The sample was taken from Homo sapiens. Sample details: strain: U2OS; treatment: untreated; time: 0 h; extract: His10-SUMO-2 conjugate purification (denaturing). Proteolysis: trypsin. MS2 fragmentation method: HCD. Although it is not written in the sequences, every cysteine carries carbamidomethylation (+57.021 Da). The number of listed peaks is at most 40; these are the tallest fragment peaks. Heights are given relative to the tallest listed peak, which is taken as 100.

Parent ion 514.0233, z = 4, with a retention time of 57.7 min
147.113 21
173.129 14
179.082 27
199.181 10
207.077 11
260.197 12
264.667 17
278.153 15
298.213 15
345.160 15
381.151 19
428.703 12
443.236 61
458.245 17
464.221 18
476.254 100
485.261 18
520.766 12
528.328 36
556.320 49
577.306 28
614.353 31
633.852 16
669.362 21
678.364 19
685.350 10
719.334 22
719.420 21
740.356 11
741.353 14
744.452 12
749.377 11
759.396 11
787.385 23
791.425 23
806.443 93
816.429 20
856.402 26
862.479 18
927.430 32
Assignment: GRTQLCALLLAHGADPTMK, probability 99%
Precursor mass error: +1.6 ppm
Explained intensity: 60%
Bonds covered: 12 of 18
Source protein: Poly [ADP-ribose] polymerase tankyrase-1 (TNKS, O95271)
Protein positions: 914-932
Organism: Homo sapiens
Precursor neutral mass: 2052.064 Da
Order taken from the database: G1-Q4, G13-D15, P16-T17
Fragment matches: y1 at 147.113; y2 at 278.153; y4 at 476.254; y7 at 719.334; y8 at 856.402; y8(2+) at 428.703; y9 at 927.430; y9(2+) at 464.221; y10(2+) at 520.766; y11(2+) at 577.306; y12(2+) at 633.852; y13(2+) at 669.362; y14(2+) at 749.377; b4 at 443.236; b5 at 556.320; b7 at 787.385; y4-H2O at 458.245; a5 at 528.328; a7 at 759.396; int ALL at 298.213; int LCA at 345.160; int HGAD at 381.151